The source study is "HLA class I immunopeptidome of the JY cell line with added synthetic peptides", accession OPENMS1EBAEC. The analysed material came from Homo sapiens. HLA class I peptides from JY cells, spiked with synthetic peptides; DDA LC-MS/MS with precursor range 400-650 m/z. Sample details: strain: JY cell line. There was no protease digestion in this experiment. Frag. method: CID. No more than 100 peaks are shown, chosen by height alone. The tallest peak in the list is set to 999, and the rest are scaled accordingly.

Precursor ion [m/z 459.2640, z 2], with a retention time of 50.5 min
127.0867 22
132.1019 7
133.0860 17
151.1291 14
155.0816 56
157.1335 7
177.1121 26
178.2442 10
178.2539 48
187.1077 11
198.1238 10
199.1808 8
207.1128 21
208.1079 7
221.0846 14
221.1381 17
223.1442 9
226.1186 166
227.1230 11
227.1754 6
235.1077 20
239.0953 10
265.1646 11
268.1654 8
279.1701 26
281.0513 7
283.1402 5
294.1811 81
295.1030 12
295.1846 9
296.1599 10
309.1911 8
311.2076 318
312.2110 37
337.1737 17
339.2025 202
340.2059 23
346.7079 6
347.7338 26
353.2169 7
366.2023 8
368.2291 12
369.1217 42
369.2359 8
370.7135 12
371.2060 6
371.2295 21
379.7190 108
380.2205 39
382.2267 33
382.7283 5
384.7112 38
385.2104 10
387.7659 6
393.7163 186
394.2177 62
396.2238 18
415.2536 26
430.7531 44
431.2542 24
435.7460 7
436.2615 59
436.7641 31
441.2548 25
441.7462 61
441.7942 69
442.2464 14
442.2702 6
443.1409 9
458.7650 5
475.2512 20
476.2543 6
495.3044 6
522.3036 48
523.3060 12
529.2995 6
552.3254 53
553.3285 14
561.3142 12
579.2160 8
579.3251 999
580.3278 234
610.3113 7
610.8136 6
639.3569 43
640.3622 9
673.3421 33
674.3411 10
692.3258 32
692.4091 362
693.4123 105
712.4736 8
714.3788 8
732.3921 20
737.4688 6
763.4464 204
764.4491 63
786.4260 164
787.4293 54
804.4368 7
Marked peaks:
132.1019	y1+ +L
279.1701	y2+ +F
366.2023	y3+ +S
522.3036	y4+ +R
579.3251	y5+ +G
692.4091	y6+ +L
346.7079	y6++
763.4464	y7+ +A
382.2267	y7++
430.7531	y8++ +P
155.0816	b2+ +GP
226.1186	b3+ +A
339.2025	b4+ +L
396.2238	b5+ +G
552.3254	b6+ +R
639.3569	b7+ +S
786.4260	b8+ +F
393.7163	b8++
561.3142	y5-H2O+
208.1079	b3-H2O+
384.7112	b8-H2O++
127.0867	a2+
198.1238	a3+
311.2076	a4+
368.2291	a5+
207.1128	int. SF-CO
235.1077	int. SF
495.3044	int. PALGR
227.1230	b3+ isotope
312.2110	a4+ isotope
340.2059	b4+ isotope
382.7283	y7++ isotope
385.2104	b8-H2O++ isotope
394.2177	b8++ isotope
431.2542	y8++ isotope
523.3060	y4+ isotope
553.3285	b6+ isotope
580.3278	y5+ isotope
640.3622	b7+ isotope
693.4123	y6+ isotope
764.4491	y7+ isotope
787.4293	b8+ isotope
Suggested sequence: GPALGRSFL
Confidence in the match: 99%
Modified residues: none
Precursor mass error: +0.4 ppm
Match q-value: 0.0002
From protein: CD70 antigen (CD70, P32970)
Species: Homo sapiens
Stretches of unproven order: none